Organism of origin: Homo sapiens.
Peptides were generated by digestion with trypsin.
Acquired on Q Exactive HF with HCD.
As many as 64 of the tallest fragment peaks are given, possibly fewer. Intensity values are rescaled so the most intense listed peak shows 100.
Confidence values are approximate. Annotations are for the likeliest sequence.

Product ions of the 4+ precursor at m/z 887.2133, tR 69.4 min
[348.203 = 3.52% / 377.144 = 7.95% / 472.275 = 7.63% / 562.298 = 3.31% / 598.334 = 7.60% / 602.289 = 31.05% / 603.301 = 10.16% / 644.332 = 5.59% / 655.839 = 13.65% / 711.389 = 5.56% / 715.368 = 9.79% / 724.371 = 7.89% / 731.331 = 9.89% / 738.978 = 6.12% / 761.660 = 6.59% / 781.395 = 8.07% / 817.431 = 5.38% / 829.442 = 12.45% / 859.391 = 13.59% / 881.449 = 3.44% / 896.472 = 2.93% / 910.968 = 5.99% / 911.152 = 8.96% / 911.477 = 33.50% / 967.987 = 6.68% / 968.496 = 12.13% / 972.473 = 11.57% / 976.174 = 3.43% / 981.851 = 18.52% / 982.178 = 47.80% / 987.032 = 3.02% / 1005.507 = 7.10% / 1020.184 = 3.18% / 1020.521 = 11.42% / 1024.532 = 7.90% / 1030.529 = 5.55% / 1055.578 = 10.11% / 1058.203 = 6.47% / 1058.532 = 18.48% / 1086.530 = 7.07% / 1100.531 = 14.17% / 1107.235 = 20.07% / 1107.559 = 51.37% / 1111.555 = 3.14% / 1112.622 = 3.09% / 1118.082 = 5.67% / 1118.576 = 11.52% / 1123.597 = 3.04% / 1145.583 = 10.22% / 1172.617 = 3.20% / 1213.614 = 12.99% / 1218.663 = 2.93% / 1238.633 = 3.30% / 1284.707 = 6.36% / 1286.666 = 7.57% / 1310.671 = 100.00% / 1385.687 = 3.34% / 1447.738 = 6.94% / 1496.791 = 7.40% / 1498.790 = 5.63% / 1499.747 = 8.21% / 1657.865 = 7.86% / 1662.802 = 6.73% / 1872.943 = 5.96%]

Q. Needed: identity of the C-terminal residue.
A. Arginine (R).

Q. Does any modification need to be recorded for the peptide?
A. No, nothing to report.

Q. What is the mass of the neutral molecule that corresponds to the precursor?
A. Subtract 1.00728 from the m/z and multiply the result by 4: 3544.824 Da.

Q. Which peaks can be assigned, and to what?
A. 602.289 = y5; 731.331 = y6; 859.391 = y7; 972.473 = y8; 1100.531 = y9; 1310.671 = y11; 655.839 = y11++; 1447.738 = y12; 724.371 = y12++; 1657.865 = y14; 829.442 = y14++; 910.968 = y15++; 967.987 = y16++; 1024.532 = y17++; 911.152 = y22+++; 981.851 = y24+++; 1020.184 = y25+++; 1058.203 = y26+++; 1107.235 = y27+++; 1213.614 = b10; 1498.790 = b12; 1118.576 = b18++; 896.472 = b22+++; 982.178 = b24+++; 715.368 = y12-H2O++; 348.203 = int PLH; 377.144 = int FND; 968.496 = y16++ isotope; 1058.532 = y26+++ isotope

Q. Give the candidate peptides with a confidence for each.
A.
1) LLFNDPDLREVWLNYPLHPLQLQEPNTDR (0.99)

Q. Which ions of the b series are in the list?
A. b10, b12, b18, b22 and b24.

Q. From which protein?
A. Ribonuclease 3 (DROSHA, Q9NRR4), residues 1067 to 1095.